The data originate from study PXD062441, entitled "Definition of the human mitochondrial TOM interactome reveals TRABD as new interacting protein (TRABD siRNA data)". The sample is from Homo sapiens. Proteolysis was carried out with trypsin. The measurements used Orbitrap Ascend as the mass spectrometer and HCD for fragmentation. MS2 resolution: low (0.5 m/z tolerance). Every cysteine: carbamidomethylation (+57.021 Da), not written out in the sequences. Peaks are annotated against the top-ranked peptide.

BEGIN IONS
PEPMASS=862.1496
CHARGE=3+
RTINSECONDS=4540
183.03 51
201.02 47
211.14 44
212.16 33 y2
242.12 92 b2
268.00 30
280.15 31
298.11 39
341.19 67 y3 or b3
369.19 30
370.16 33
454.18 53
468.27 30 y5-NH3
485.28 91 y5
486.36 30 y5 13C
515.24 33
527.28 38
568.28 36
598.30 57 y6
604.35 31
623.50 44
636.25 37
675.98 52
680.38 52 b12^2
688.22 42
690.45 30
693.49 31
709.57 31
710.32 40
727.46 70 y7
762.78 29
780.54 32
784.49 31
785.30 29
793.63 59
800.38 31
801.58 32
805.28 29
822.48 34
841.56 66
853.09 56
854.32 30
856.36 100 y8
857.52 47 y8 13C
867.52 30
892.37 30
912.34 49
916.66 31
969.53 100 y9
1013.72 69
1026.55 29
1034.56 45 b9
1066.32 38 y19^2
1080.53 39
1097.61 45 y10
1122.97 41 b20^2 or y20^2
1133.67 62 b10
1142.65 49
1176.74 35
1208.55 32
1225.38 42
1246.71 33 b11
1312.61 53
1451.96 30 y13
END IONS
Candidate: IQVLTDK[Label:13C(6)15N(2)]IDVLLQQIEELGSEGK[Label:13C(6)15N(2)] (secure)
Mods: a heavy SILAC label on K7 and a heavy SILAC label on K23
Calculated monoisotopic mass: 2583.4342 Da
Share of listed intensity explained: 38%
Cleavages seen: 13 of 22
Source protein: Luc7-like protein 3 (LUC7L3, O95232)
Species: Homo sapiens